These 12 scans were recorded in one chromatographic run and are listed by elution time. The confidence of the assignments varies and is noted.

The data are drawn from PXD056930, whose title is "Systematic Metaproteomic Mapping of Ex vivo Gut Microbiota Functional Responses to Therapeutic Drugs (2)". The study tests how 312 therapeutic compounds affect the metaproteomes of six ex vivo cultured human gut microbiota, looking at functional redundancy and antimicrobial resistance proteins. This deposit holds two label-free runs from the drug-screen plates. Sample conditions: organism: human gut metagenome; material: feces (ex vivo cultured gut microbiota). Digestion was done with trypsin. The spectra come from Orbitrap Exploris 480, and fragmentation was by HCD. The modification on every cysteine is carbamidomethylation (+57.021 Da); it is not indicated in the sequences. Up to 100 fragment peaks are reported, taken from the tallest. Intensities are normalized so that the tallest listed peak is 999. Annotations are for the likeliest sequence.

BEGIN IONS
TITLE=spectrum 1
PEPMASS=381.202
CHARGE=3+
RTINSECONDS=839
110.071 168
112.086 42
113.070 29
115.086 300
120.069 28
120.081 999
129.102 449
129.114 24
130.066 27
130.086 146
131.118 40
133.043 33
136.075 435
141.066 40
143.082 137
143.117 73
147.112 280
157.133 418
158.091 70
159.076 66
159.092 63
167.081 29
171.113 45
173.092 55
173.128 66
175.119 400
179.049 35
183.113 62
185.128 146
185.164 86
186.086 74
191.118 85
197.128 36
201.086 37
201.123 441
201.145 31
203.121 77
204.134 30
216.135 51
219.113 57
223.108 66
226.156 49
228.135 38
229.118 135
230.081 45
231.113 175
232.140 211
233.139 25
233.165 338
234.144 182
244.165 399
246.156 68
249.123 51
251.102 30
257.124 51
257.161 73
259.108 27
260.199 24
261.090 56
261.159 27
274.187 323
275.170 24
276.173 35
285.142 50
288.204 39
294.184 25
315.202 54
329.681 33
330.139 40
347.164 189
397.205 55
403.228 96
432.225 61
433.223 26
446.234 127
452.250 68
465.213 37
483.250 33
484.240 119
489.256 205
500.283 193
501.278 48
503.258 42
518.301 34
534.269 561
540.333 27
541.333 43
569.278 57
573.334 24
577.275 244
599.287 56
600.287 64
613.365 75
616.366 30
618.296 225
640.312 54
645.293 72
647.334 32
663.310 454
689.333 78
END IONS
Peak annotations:
  175.119 y1 +R
  232.140 y2 +G
  432.225 y4 +EA
  569.278 y5 +H
  285.142 y5++
  640.312 y6 +A
  465.213 y9++ +GTM
  484.240 b10++
  158.091 y1-NH3
  185.164 a2
  110.071 imm H
  112.086 imm R-NH3
  129.114 imm R
Proposed sequence: VLGTMAHEAGR
Confidence: 0.80
Other possibilities: another sequence or form, probability 0.20
Observed mass: 1140.584 Da

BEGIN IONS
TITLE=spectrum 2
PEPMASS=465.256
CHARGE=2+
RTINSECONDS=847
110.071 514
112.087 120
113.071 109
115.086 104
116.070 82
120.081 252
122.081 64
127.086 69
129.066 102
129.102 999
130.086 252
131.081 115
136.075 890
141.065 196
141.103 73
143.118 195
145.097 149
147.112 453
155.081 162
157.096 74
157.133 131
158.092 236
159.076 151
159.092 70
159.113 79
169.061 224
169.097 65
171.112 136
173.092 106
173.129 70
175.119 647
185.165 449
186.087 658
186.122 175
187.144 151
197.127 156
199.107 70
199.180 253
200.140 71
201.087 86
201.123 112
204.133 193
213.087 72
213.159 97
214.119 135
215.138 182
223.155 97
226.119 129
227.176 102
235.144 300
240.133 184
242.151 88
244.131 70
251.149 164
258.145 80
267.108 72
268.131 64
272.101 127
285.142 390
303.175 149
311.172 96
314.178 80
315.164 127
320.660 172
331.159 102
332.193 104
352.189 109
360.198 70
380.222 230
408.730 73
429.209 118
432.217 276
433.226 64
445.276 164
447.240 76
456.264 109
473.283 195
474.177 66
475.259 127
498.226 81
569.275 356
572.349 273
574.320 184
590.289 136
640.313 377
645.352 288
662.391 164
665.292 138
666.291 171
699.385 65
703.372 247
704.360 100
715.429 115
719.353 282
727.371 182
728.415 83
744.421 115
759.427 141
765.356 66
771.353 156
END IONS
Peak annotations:
  147.112 y1 +K
  204.133 y2 +G
  332.193 y3 +Q
  445.276 y4 +L
  574.320 y5 +E
  645.352 y6 +A
  744.421 y7 +V
  186.087 b2 +AN
  129.102 y1-H2O
  130.086 y1-NH3
  186.122 y2-H2O
  315.164 y3-NH3
  314.178 y6-H2O++
  169.061 b2-NH3
  268.131 b3-NH3
  158.092 a2
Proposed sequence: ANVAELQGK
Confidence: 0.99
Observed mass: 928.497 Da

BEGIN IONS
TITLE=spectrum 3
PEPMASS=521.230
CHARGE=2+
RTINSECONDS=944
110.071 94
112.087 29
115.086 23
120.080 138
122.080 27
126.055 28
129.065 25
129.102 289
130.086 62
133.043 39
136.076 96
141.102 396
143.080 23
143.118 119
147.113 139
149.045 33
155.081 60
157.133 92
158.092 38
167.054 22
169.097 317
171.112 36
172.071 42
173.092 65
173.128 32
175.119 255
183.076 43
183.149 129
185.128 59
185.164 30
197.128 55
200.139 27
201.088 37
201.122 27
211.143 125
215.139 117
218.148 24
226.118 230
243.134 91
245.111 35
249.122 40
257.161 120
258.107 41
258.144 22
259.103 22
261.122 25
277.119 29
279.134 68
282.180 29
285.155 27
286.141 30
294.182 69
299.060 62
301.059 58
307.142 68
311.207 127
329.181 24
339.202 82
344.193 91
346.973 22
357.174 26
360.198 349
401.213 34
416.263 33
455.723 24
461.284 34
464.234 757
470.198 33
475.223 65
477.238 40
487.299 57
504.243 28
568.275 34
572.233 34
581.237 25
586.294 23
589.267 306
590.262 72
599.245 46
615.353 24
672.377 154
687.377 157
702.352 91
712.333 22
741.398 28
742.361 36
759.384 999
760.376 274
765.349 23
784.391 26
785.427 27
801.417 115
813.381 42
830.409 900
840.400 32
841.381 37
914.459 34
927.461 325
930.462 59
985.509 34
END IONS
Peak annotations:
  147.113 y1 +K
  307.142 y2 +C
  470.198 y3 +Y
  599.245 y4 +E
  712.333 y5 +I
  841.381 y6 +E
  201.088 b2 +EA
  129.102 y1-H2O
  130.086 y1-NH3
  581.237 y4-H2O
  183.076 b2-H2O
  173.092 a2
  133.043 imm C(cam)
  136.076 imm Y
Proposed sequence: EAEIEYCK
Confidence: 0.90
Observed mass: 1040.445 Da
Further peaks fit a co-eluting peptide: IPAGINDGQR (2+, m/z 520.78): y1 175.119, b2 211.143, b3 282.180, b4 339.202, y3 360.198, y4 475.223, y5 589.267, y6 702.352, y8 830.409, y9 927.461

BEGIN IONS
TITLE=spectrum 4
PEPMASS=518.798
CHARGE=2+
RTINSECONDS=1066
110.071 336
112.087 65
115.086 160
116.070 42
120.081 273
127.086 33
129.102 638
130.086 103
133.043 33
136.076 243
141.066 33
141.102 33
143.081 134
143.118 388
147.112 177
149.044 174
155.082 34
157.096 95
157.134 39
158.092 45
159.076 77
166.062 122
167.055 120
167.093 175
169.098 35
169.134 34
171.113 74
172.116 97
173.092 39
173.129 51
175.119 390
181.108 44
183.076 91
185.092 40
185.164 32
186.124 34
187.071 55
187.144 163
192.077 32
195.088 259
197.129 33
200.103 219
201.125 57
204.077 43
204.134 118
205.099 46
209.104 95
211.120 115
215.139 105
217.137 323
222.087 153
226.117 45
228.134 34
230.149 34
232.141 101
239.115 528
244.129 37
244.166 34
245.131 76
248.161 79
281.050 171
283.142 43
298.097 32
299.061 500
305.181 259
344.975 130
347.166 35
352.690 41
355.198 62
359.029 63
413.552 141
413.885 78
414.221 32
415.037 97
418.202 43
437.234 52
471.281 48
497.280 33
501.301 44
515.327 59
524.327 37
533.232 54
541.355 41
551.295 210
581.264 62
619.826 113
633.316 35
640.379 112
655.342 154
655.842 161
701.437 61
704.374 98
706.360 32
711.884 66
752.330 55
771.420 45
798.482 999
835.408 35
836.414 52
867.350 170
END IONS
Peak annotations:
  175.119 y1 +R
  515.327 y5
  701.437 y7 +SV
  798.482 y8 +P
  239.115 b2 +TH
  158.092 y1-NH3
  211.120 a2
  228.134 internal AVG
  355.198 internal PSVA
  110.071 imm H
  112.087 imm R-NH3
Proposed sequence: THPSVAVGLR
Confidence: 0.90
Observed mass: 1035.581 Da

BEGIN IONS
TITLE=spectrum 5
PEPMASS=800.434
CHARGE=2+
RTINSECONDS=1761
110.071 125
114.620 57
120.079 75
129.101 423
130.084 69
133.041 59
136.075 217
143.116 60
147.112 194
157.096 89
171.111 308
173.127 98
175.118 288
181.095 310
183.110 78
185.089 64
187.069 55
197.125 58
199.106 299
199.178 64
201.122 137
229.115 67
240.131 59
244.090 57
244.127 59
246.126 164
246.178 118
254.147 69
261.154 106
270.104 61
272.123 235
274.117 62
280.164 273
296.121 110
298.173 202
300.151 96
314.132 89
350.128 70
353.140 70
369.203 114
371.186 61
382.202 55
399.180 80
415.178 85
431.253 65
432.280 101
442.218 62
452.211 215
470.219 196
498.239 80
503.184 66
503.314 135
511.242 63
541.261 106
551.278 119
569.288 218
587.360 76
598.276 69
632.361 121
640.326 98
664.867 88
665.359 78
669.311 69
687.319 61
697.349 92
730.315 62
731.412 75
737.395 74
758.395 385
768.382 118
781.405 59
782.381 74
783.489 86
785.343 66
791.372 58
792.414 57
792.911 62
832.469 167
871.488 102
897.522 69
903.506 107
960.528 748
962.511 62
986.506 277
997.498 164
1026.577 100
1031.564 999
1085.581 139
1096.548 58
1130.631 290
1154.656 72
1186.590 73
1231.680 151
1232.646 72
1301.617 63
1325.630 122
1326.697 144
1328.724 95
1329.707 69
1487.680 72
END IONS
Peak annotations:
  147.112 y1 +K
  246.178 y2 +V
  432.280 y4 +SV
  503.314 y5 +A
  632.361 y6 +E
  832.469 y8 +TV
  903.506 y9 +A
  960.528 y10 +G
  1031.564 y11 +A
  1130.631 y12 +V
  1231.680 y13 +T
  1328.724 y14 +P
  664.867 y14++
  157.096 b2 +VG
  272.123 b3 +D
  470.219 b5 +PT
  569.288 b6 +V
  640.326 b7 +A
  697.349 b8 +G
  768.382 b9 +A
  130.084 y1-NH3
  452.211 b5-H2O
  551.278 b6-H2O
  129.101 a2
  244.127 a3
  143.116 internal VA-CO
  171.111 internal VA
  173.127 internal TV-CO
  181.095 internal PT-H2O
  183.110 internal TV-H2O
  199.106 internal PT
  201.122 internal TV
  229.115 internal VE
  270.104 internal GDP
  280.164 internal PTV-H2O
  296.121 internal DPT-H2O
  298.173 internal PTV
  300.151 internal VEA
  314.132 internal DPT
Proposed sequence: VGDPTVAGATVEASVVK
Confidence: 0.99
Observed mass: 1598.853 Da

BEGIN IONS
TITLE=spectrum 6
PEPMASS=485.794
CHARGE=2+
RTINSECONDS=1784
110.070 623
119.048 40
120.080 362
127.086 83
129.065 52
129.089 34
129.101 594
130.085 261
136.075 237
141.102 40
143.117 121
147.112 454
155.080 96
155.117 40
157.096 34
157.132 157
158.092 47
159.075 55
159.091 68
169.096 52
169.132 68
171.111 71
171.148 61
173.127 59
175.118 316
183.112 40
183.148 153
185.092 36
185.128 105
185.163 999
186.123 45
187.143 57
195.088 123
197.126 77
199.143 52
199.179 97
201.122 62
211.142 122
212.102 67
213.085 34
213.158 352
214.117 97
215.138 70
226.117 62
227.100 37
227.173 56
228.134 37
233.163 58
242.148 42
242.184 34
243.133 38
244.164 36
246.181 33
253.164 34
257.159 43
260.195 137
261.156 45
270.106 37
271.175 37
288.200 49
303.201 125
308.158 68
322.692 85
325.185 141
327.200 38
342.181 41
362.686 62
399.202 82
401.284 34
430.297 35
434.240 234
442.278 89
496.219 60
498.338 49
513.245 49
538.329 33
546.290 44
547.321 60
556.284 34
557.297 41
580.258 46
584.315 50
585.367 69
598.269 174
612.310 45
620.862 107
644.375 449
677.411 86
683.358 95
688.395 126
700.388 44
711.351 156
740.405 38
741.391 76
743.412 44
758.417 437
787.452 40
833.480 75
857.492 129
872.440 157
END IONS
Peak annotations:
  147.112 y1 +K
  246.181 y2 +V
  303.201 y3 +G
  434.240 y4 +M
  547.321 y5 +I
  644.375 y6 +P
  322.692 y6++
  758.417 y7 +N
  857.492 y8 +V
  213.158 b2 +IV
  327.200 b3 +N
  129.101 y1-H2O
  130.085 y1-NH3
  741.391 y7-NH3
  185.163 a2
  325.185 internal NPI
  342.181 internal PIM
  399.202 internal PIMG
Proposed sequence: IVNPIMGVK
Confidence: 0.99
Observed mass: 969.573 Da

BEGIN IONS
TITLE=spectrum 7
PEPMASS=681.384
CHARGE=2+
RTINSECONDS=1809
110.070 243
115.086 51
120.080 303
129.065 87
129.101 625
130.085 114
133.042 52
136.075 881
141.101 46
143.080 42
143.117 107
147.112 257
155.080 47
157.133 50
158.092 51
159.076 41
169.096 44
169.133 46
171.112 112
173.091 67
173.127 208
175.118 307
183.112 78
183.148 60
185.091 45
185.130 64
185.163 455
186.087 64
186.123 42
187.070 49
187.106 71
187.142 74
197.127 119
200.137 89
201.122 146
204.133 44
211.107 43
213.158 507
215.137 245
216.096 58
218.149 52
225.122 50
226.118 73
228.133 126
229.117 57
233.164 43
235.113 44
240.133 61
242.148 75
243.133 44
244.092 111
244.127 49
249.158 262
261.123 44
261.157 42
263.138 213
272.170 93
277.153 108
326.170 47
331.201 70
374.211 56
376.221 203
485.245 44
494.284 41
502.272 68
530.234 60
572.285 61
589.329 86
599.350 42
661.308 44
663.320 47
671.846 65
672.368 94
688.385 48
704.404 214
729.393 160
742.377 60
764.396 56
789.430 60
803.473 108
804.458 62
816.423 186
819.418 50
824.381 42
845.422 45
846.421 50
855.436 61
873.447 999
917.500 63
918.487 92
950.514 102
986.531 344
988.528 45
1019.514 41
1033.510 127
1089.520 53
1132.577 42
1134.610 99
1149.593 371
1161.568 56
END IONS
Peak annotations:
  175.118 y1 +R
  374.211 y4 +GAA
  502.272 y5 +Q
  672.368 y7 +GL
  729.393 y8 +G
  816.423 y9 +S
  873.447 y10 +G
  986.531 y11 +L
  1149.593 y12 +Y
  213.158 b2 +IV
  376.221 b3 +Y
  158.092 y1-NH3
  485.245 y5-NH3
  855.436 y10-H2O
  1132.577 y12-NH3
  185.163 a2
  228.133 internal GGL
  136.075 imm Y
Proposed sequence: IVYLGSGGLQGAAR
Confidence: 0.99
Observed mass: 1360.753 Da

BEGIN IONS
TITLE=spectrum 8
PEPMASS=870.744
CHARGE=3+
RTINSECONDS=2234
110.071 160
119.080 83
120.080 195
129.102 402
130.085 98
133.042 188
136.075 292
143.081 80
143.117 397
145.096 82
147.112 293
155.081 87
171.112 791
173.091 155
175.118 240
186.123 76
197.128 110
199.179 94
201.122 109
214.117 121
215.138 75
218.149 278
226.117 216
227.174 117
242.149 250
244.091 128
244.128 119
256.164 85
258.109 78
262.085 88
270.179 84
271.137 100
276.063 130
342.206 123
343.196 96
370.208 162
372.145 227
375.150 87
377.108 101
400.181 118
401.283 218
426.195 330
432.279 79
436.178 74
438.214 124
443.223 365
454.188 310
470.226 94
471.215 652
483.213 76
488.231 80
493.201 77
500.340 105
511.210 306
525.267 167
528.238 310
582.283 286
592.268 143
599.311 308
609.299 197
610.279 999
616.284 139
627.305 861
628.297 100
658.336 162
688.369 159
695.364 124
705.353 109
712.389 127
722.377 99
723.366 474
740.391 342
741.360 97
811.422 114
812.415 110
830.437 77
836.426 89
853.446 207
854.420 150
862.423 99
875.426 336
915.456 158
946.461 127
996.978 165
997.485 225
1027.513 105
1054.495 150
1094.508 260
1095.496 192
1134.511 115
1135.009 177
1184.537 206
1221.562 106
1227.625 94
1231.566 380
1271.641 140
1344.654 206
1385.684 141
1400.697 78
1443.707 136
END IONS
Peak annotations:
  147.112 y1 +K
  218.149 y2 +A
  432.279 y4 +TI
  1094.508 y10
  1231.566 y11 +H
  616.284 y11++
  1344.654 y12 +L
  1443.707 y13 +V
  836.426 y15++ +EV
  915.456 y17++ +SA
  996.978 y18++ +Y
  1054.495 y19++ +D
  1134.511 y20++ +C
  171.112 b2 +VA
  242.149 b3 +A
  343.196 b4 +T
  129.102 y1-H2O
  130.085 y1-NH3
  201.122 y2-NH3
  143.117 a2
  226.117 internal AAT-H2O
  244.128 internal AAT
  377.108 internal TCD
  110.071 imm H
  120.080 imm F
  133.042 imm C(cam)
  136.075 imm Y
  997.485 y18++ 13C
  1135.009 y20++ 13C
Proposed sequence: VAATCDYSAEVVLHGDNFNDTIAK
Confidence: 0.95
Other possibilities: VAATCDYSAEVVLHGDNFNDTLAK, probability 0.05
The I/L forms fit the peaks equally well.
Observed mass: 2609.210 Da
Further peaks fit a co-eluting peptide: ASDTIISAASCTTNCLAPM[+15.9949]ADALNK (3+, m/z 871.40): b4 375.150, b5 488.231, y8 875.426, y9 946.461

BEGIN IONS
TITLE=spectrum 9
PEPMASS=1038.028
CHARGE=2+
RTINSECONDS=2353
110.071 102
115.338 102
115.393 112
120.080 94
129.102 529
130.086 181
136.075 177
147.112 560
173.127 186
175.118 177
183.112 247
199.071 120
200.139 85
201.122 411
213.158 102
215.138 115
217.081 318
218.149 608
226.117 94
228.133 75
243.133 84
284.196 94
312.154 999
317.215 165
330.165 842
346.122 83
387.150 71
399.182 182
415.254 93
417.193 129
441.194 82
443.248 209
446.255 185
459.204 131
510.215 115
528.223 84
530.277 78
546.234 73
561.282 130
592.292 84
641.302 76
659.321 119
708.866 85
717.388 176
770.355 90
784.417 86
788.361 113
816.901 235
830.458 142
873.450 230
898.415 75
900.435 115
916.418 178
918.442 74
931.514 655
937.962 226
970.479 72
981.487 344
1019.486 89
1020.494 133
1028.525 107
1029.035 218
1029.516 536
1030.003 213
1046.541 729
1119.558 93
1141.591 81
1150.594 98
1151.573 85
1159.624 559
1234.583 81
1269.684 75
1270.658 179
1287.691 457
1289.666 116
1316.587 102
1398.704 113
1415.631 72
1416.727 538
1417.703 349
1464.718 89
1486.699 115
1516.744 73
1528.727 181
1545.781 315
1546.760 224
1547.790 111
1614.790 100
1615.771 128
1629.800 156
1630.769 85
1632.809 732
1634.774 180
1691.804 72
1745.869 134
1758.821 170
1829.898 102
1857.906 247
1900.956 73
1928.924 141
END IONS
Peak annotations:
  147.112 y1 +K
  218.149 y2 +A
  317.215 y3 +V
  446.255 y4 +E
  561.282 y5 +D
  717.388 y6 +R
  830.458 y7 +L
  931.514 y8 +T
  1046.541 y9 +D
  1159.624 y10 +I
  1287.691 y11 +Q
  1416.727 y12 +E
  708.866 y12++
  1545.781 y13 +E
  1632.809 y14 +S
  816.901 y14++
  1745.869 y15 +L
  873.450 y15++
  937.962 y16++ +E
  981.487 y17++ +S
  201.122 b2 +IS
  330.165 b3 +E
  443.248 b4 +L
  530.277 b5 +S
  659.321 b6 +E
  788.361 b7 +E
  916.418 b8 +Q
  1029.516 b9 +I
  1629.800 b14
  1758.821 b15 +E
  1857.906 b16 +V
  1928.924 b17 +A
  129.102 y1-H2O
  130.086 y1-NH3
  200.139 y2-H2O
  1028.525 y9-H2O
  1269.684 y11-H2O
  1270.658 y11-NH3
  1398.704 y12-H2O
  1528.727 y13-NH3
  1614.790 y14-H2O
  1615.771 y14-NH3
  183.112 b2-H2O
  312.154 b3-H2O
  641.302 b6-H2O
  770.355 b7-H2O
  898.415 b8-H2O
  173.127 a2
  415.254 a4
  1829.898 a16
  1029.035 p-H2O++
  199.071 internal SE-H2O
  215.138 internal TL
  217.081 internal SE
  243.133 internal EL
  346.122 internal SEE
  387.150 internal EEQ
  417.193 internal SELS
  459.204 internal ELSE
Proposed sequence: ISELSEEQIDTLRDEVAK
Confidence: 0.99
Observed mass: 2074.041 Da

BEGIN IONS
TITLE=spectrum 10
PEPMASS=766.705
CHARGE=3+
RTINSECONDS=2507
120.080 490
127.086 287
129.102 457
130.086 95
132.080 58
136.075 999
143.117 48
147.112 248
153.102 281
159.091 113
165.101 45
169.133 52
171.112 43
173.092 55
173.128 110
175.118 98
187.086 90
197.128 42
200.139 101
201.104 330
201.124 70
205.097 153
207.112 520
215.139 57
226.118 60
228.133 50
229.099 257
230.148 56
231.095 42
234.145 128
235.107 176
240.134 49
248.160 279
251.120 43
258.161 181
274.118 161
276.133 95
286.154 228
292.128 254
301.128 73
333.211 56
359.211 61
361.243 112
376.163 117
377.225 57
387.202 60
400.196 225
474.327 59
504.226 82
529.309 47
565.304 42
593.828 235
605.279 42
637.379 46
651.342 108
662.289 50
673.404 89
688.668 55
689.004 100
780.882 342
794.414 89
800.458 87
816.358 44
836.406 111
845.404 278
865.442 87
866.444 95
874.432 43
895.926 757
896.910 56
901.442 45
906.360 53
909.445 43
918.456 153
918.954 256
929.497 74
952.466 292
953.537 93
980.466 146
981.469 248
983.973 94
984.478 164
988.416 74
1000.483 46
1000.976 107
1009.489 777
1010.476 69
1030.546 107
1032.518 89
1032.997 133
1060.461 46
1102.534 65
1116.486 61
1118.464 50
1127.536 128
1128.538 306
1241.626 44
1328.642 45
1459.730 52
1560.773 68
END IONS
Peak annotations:
  147.112 y1 +K
  248.160 y2 +T
  361.243 y3 +L
  474.327 y4 +L
  800.458 y6 +YY
  929.497 y7 +E
  1030.546 y8 +T
  1459.730 y12
  1560.773 y13 +T
  780.882 y13++
  918.456 y15++ +FQ
  983.973 y16++ +M
  688.668 y17+++ +P
  235.107 b2 +YA
  129.102 y1-H2O
  130.086 y1-NH3
  230.148 y2-H2O
  836.406 y14-NH3++
  909.445 y15-H2O++
  207.112 a2
  504.226 internal PMFQ
  120.080 imm F
  136.075 imm Y
  689.004 y17+++ 13C
  918.954 y15++ 13C
  984.478 y16++ 13C
Proposed sequence: YAPMFQTGEDKTEYYLLTK
Confidence: 0.99
Observed mass: 2297.093 Da

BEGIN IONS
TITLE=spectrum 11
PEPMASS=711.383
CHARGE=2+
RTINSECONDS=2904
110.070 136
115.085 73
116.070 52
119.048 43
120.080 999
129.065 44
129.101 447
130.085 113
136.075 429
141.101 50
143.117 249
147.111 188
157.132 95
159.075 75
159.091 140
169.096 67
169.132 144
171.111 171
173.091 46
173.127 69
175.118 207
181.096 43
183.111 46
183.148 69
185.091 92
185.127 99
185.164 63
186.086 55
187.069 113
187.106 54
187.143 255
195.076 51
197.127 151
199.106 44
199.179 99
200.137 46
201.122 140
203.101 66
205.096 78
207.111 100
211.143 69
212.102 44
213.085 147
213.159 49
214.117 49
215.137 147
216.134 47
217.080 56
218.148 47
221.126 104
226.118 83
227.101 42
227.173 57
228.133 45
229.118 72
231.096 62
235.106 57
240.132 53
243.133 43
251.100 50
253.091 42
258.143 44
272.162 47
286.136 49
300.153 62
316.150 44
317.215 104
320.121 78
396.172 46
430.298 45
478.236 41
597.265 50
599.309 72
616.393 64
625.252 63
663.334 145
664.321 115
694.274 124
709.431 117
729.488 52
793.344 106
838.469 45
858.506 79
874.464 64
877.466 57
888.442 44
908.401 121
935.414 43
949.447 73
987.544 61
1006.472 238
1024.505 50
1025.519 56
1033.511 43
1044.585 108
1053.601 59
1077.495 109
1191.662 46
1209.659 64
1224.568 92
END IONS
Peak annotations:
  147.111 y1 +K
  317.215 y3 +GL
  430.298 y4 +I
  616.393 y6 +SV
  729.488 y7 +L
  1044.585 y10 +GEE
  1191.662 y11 +F
  231.096 b2 +ET
  129.101 y1-H2O
  130.085 y1-NH3
  213.085 b2-H2O
  203.101 a2
  120.080 imm F
Proposed sequence: ETFGEELSVIGLK
Confidence: 0.99
Observed mass: 1420.751 Da

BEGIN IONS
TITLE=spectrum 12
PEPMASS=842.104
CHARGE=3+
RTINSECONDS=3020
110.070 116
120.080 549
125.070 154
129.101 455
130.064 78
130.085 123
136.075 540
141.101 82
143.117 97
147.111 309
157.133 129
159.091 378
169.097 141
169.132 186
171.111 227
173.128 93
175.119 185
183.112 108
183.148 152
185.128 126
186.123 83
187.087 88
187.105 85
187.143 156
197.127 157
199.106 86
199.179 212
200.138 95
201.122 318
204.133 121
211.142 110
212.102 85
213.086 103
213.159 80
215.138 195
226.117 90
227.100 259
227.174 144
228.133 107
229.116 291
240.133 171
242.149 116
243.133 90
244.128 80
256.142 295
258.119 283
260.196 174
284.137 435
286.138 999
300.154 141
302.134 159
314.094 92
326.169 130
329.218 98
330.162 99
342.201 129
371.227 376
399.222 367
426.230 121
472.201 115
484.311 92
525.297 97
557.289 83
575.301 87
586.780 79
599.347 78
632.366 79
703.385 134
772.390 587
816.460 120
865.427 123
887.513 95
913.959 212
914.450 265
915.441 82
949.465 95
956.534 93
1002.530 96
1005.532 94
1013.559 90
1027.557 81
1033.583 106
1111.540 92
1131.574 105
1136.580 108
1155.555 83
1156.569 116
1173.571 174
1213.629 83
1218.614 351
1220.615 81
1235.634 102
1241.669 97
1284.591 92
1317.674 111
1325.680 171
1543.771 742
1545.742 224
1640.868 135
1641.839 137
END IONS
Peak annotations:
  147.111 y1 +K
  260.196 y2 +L
  575.301 y5 +ADE
  703.385 y6 +K
  887.513 y8 +AI
  1002.530 y9 +D
  1131.574 y10 +E
  1218.614 y11 +S
  1317.674 y12 +V
  1543.771 y14 +PE
  772.390 y14++
  865.427 y15++ +W
  913.959 y16++ +P
  949.465 y17++ +A
  171.111 b2 +IG
  286.138 b3 +D
  399.222 b4 +L
  129.101 y1-H2O
  130.085 y1-NH3
  371.227 y3-H2O
  557.289 y5-H2O
  1111.540 y20-NH3++
  143.117 a2
  300.154 internal IDA
  326.169 internal PEV
  342.201 internal DLI
  159.091 imm W
Proposed sequence: IGDLIDAPWPEVSEDAIKADELK
Confidence: 0.99
Observed mass: 2523.290 Da